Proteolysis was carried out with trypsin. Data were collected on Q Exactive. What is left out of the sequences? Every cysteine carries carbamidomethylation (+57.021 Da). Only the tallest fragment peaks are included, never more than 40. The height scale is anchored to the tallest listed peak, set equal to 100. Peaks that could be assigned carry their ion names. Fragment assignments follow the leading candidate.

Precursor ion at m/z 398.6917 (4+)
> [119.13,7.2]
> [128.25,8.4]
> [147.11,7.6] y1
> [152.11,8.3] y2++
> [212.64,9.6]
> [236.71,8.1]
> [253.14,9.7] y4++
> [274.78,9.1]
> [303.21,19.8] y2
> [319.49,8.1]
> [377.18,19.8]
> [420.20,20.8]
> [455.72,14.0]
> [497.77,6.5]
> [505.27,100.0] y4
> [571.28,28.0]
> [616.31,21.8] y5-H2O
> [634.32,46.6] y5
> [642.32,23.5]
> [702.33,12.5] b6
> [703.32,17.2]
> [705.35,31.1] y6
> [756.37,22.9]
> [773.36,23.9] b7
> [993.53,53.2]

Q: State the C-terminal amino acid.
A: K (lysine).

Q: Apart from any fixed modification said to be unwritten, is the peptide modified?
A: The answer is no.

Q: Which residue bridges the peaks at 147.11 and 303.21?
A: That is a gap of 156.10, so it matches arginine (R) (residue mass 156.10).

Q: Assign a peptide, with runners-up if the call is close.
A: {"MVRDAEANAESDRK": "99%"}

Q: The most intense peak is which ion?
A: At m/z 505.27 the ion is y4, which denotes the last 4 residues (SDRK), charge 1+.